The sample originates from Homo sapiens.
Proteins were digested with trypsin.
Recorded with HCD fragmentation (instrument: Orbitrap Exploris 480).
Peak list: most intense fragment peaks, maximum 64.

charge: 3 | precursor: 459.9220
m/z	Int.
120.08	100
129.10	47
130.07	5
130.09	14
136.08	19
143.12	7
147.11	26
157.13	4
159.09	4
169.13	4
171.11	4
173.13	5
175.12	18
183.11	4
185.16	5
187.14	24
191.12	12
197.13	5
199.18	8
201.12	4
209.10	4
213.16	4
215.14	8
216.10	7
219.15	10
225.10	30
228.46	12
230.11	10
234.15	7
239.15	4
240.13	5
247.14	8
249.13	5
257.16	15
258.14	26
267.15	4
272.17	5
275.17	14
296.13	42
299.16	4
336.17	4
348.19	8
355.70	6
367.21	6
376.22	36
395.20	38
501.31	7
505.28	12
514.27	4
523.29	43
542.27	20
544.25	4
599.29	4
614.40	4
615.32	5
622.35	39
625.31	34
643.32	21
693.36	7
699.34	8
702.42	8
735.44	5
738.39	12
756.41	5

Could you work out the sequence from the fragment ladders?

Precursor: m/z 459.9220; charge: 3+; neutral mass: 1376.744 Da.

y series (read from the C-terminus; start 19.018, water plus a proton):
y1 147.11: +128.09 = K
y2 275.17: +128.06 = Q
y3 376.22: +101.05 = T
y4 523.29: +147.07 = F
y5 622.35: +99.06 = V
y6 735.44: +113.09 = L/I
From the final y ion to the whole peptide (MH+): 642.31 = a gap that this step does not resolve

In the b series, reading runs from the N-terminus and begins at a proton (1.007):
b2 225.10: +224.09 = possibly H + S (order not shown)
b3 296.13: +71.03 = A
b4 395.20: +99.07 = V
b5 542.27: +147.07 = F
b6 643.32: +101.05 = T

Reading, N- to C-terminus: [224.09 Da]AVFTLVFTQK (unresolved stretches are given as masses). Read L as L or I.

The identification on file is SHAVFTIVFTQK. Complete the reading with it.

SH weighs 224.091, for the gap of 224.09.
The whole peptide comes to 1376.745 Da, against 1376.744 measured.

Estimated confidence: 99%
Fragment annotation: 120.08 [immonium F]; 129.10 [y1-H2O]; 130.09 [y1-NH3]; 143.12 [internal-AV-CO]; 147.11 [y1]; 171.11 [internal-AV]; 185.16 [internal-IV-CO]; 187.14 [internal-TI-CO]; 197.13 [internal-TI-H2O]; 209.10 [internal-HA]; 213.16 [internal-IV]; 215.14 [internal-TI]; 219.15 [internal-VF-CO]; 225.10 [b2]; 230.11 [internal-TQ]; 247.14 [internal-VF]; 249.13 [internal-FT]; 257.16 [y2-H2O]; 258.14 [y2-NH3]; 275.17 [y2]; 296.13 [b3]; 367.21 [a4]; 376.22 [y3]; 395.20 [b4]; 505.28 [y4-H2O]; 514.27 [a5]; 523.29 [y4]; 542.27 [b5]; 615.32 [a6]; 622.35 [y5]; 625.31 [b6-H2O]; 643.32 [b6]; 735.44 [y6]; 738.39 [b7-H2O]